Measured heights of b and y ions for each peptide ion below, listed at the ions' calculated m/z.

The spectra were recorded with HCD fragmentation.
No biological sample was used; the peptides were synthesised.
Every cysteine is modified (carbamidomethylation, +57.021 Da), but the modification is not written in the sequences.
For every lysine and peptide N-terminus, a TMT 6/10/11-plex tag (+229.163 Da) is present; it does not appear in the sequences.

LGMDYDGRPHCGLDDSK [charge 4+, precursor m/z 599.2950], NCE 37
343.254 | 150 b1
376.276 | 770 y1
400.276 | 320 b2
457.894 | 70 b10^3
463.308 | 980 y2
511.238 | 40 b11^3
512.253 | 50 y7^2
530.245 | 140 b12^3
531.316 | 290 b3
569.282 | 310 b8^2
578.335 | 940 y3
606.282 | 110 b14^3
617.808 | 170 b9^2
644.624 | 40 b15^3
646.343 | 1000 b4
686.337 | 870 b10^2
693.362 | 900 y4
735.870 | 160 y11^2
793.383 | 160 y12^2
794.864 | 360 b12^2
806.446 | 100 y5
809.406 | 70 b5
851.406 | 40 b13^2
863.467 | 160 y6
874.915 | 50 y13^2
908.919 | 40 b14^2
924.433 | 380 b6
932.428 | 40 y14^2
966.432 | 40 b15^2
981.455 | 40 b7
1023.498 | 60 y7

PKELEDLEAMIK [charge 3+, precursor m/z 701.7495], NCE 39
342.744 | 40 b2^2
376.276 | 410 y1
407.265 | 260 b3^2
463.807 | 100 b4^2
489.360 | 240 y2
528.329 | 150 b5^2
585.842 | 1000 b6^2
620.400 | 180 y3
642.384 | 170 b7^2
691.437 | 210 y4
706.906 | 390 b8^2
742.424 | 260 b9^2
807.944 | 50 b10^2
813.523 | 10 b3
820.480 | 80 y5
864.486 | 10 b11^2
933.564 | 70 y6
1048.591 | 30 y7
1170.677 | 30 b6
1177.634 | 10 y8
1290.718 | 10 y9

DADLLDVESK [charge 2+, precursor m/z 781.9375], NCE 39
345.197 | 410 b1
376.276 | 220 y1
416.234 | 140 b2
463.308 | 370 y2
531.261 | 1000 b3
592.350 | 180 y3
644.345 | 260 b4
691.419 | 270 y4
757.429 | 120 b5
806.446 | 130 y5
872.456 | 410 b6
919.530 | 70 y6
971.525 | 60 b7
1032.614 | 90 y7
1100.567 | 50 b8
1147.641 | 20 y8
1187.599 | 10 b9
1218.678 | 30 y9

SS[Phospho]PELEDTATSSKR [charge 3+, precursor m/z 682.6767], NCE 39
175.119 | 670 y1
266.692 | 30 y2^2
310.208 | 30 y3^2
317.202 | 310 b1
353.724 | 70 y4^2
439.766 | 60 y6^2
484.201 | 140 b2
490.290 | 1000 y7^2
547.804 | 150 y8^2
612.325 | 240 y9^2
668.867 | 220 y10^2
706.441 | 50 y4
710.296 | 150 b4
733.388 | 60 y11^2
781.915 | 510 y12^2
807.489 | 80 y5
979.573 | 110 y7
1094.600 | 60 y8
1223.643 | 70 y9
1336.727 | 40 y10

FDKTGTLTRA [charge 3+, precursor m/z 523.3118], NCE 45
246.156 | 140 y2
347.204 | 150 y3
377.239 | 270 b1
425.265 | 240 b3^2
460.288 | 80 y4
475.789 | 200 b4^2
492.266 | 990 b2
504.300 | 580 b5^2
538.835 | 390 y8^2
554.824 | 1000 b6^2
561.336 | 150 y5
596.348 | 160 y9^2
611.366 | 290 b7^2
618.357 | 300 y6
661.890 | 340 b8^2
719.405 | 230 y7
849.523 | 110 b3

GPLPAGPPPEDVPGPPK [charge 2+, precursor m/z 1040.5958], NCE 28
287.192 | 40 b1
376.276 | 70 y1
473.328 | 50 y2
497.328 | 420 b3
570.381 | 280 y3
594.381 | 30 b4
627.403 | 80 y4
665.418 | 230 b5
679.880 | 60 y11^2
708.390 | 20 y12^2
722.440 | 320 b6
724.456 | 1000 y5
792.435 | 110 y14^2
819.493 | 60 b7
823.524 | 460 y6
897.504 | 40 y16^2
938.551 | 50 y7
1142.641 | 30 b10
1164.646 | 20 y9
1257.668 | 370 b11
1261.699 | 60 y10
1356.736 | 370 b12
1358.752 | 200 y11
1415.773 | 80 y12
1510.810 | 90 b14
1583.863 | 80 y14

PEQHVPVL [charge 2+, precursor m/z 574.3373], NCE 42
132.102 | 10 y1
231.170 | 120 y2
328.223 | 140 y3
361.195 | 230 b4^2
410.729 | 30 b5^2
411.229 | 10 y7^2
456.266 | 310 b2
584.324 | 1000 b3
721.383 | 570 b4
820.451 | 60 b5
821.452 | 20 y7

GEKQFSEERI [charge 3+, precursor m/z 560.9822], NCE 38
132.102 | 50 y1
287.192 | 30 b1
288.203 | 220 y2
387.250 | 110 b3^2
416.234 | 100 b2
417.246 | 490 y3
451.279 | 250 b4^2
524.813 | 320 b5^2
568.329 | 330 b6^2
632.851 | 1000 b7^2
633.356 | 730 y8^2
697.372 | 470 b8^2
697.878 | 360 y9^2
780.389 | 50 y6
908.447 | 30 y7